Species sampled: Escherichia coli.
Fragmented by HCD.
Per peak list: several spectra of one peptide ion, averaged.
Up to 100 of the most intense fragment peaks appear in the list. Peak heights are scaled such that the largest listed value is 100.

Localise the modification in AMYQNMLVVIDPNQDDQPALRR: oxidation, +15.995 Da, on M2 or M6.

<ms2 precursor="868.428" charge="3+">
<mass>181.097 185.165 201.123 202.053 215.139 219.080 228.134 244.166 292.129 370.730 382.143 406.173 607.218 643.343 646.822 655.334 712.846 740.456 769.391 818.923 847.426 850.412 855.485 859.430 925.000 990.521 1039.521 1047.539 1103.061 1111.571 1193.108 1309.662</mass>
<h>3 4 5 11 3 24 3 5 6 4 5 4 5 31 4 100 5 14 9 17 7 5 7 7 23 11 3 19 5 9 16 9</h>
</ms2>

The modification is located at M2, i.e. AM(+15.99)YQNMLVVIDPNQDDQPALRR. Localization to M2 is in line with b_2 at 219.080, y_18 2+ at 1047.539 and y_20 2+ at 1193.108; localization to M6 is not.

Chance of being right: 99%
Peak identities:
| m/z | ion |
|---|---|
| 219.08 | b_2 |
| 292.13 | int YQ |
| 370.73 | y_6 2+ |
| 382.14 | b_3 |
| 406.17 | int YQN |
| 607.22 | b_5-NH3 |
| 646.82 | y_11-NH3 2+ |
| 655.33 | y_11 2+ |
| 712.85 | y_12 2+ |
| 740.46 | y_6 |
| 769.39 | y_13 2+ |
| 818.92 | y_14 2+ |
| 855.49 | y_7 |
| 925.00 | y_16 2+ |
| 990.52 | y_17 2+ |
| 1047.54 | y_18 2+ |
| 1103.06 | y_19-NH3 2+ |
| 1111.57 | y_19 2+ |
| 1193.11 | y_20 2+ |
| 1309.66 | y_11 |